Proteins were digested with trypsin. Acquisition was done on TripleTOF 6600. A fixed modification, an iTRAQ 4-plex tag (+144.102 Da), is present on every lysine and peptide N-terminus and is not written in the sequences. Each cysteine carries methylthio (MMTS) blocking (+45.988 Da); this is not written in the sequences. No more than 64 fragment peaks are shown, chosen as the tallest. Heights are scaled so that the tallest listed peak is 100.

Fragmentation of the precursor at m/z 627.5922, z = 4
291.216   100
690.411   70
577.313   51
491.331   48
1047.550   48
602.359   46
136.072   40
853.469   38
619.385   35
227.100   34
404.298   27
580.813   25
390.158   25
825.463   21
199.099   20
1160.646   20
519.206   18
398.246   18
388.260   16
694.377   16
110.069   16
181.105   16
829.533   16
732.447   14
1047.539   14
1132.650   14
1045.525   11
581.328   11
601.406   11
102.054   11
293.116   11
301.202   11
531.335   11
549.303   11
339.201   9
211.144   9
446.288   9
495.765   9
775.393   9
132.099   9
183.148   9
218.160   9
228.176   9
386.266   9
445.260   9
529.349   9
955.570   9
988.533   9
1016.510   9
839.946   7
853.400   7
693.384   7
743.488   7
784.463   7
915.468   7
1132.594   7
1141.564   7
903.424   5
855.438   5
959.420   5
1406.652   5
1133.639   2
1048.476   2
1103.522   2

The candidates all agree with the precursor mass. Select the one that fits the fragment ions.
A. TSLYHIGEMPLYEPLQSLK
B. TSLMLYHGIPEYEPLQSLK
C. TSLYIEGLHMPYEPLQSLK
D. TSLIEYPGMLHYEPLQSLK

Answer B: TSLMLYHGIPEYEPLQSLK.

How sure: high
Peaks accounted for:
291.22 → y1
404.30 → y2
491.33 → y3
619.39 → y4
829.53 → y6
577.31 → b4
690.41 → b5
853.47 → b6
495.77 → b7^2
1047.54 → b8
1160.65 → b9
580.81 → b9^2
775.39 → b12^2
602.36 → y4-NH3
218.16 → a1
825.46 → a6
183.15 → internal IP-CO
211.14 → internal IP
293.12 → internal EY
339.20 → internal PLQ
519.21 → internal PEYE
102.05 → Imm-E
110.07 → Imm-H